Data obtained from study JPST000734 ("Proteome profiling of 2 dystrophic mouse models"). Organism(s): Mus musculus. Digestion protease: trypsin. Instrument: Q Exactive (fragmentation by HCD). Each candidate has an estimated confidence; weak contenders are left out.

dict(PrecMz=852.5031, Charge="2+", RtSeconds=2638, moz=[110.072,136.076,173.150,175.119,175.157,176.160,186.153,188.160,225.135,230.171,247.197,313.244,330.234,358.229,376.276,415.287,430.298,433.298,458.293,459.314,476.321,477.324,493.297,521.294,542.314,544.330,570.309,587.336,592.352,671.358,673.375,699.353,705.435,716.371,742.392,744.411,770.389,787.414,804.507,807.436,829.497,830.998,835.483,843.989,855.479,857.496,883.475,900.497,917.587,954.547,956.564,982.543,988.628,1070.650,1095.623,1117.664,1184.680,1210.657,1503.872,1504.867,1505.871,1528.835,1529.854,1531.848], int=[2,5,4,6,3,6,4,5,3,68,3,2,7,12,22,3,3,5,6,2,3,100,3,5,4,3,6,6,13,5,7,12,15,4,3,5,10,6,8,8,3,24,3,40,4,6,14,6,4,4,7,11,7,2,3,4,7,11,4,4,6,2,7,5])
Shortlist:
  (tmt)-K(succ)EEALVLDTK(tmt) (fairly confident)
Mods: a TMT 6/10/11-plex tag on the N-terminus, succinylation on K1 and a TMT 6/10/11-plex tag on K10
Theoretical neutral mass: 1702.9759 Da
Matched intensity: 62%
Protein match: Protein unc-45 homolog B (Unc45b, Q8CGY6)
Residues: 263-272
Observed mass: 1702.992 Da
Matched peaks: {"376.276": "y1+", "477.324": "y2+", "592.352": "y3+", "705.435": "y4+", "804.507": "y5+", "917.587": "y6+", "988.628": "y7+", "1117.664": "y8+", "716.371": "b3+", "787.414": "b4+", "900.497": "b5+", "459.314": "y2-H2O+", "699.353": "b3-NH3+", "770.389": "b4-NH3+", "883.475": "b5-NH3+", "982.543": "b6-NH3+", "1095.623": "b7-NH3+", "1210.657": "b8-NH3+", "843.989": "parent-NH3++", "230.171": "tag ion"}